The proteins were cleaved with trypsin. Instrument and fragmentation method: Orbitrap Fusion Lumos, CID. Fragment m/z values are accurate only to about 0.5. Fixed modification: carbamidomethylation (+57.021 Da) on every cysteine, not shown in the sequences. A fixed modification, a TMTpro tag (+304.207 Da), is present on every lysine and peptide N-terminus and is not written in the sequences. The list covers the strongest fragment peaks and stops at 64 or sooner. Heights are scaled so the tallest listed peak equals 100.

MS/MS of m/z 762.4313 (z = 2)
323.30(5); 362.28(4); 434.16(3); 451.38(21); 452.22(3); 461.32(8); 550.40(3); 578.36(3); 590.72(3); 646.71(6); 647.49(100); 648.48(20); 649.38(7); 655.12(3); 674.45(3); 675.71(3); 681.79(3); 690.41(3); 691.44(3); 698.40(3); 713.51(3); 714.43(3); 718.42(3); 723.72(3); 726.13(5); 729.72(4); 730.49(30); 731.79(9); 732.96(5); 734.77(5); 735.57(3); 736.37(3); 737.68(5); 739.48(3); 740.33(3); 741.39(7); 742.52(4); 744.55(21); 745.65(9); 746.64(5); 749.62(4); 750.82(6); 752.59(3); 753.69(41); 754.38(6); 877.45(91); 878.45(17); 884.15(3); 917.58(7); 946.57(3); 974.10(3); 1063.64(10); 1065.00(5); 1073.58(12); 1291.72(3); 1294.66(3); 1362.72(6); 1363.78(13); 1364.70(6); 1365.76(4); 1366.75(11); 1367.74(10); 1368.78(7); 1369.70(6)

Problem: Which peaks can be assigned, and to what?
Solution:
362.28 → b1
451.38 → y1
452.22 → y1 isotope
461.32 → b2
550.40 → y2
647.49 → y3
648.48 → y3 isotope
744.55 → y4-H2O or b5-H2O
753.69 → precursor-H2O^2
877.45 → y5 or b6
1063.64 → y7
1073.58 → b8

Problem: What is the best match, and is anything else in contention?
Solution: GVGEDDPVK
Probability correct: 95%
Other possibilities: none close

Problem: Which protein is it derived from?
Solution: Inhibitor of Bruton tyrosine kinase (Ibtk, A0A8I5ZUJ7), residues 711 to 719.

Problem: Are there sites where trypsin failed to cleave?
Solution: Count: 0.

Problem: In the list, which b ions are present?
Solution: b1, b2 and b8.

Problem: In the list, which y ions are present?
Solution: y1, y2, y3 and y7.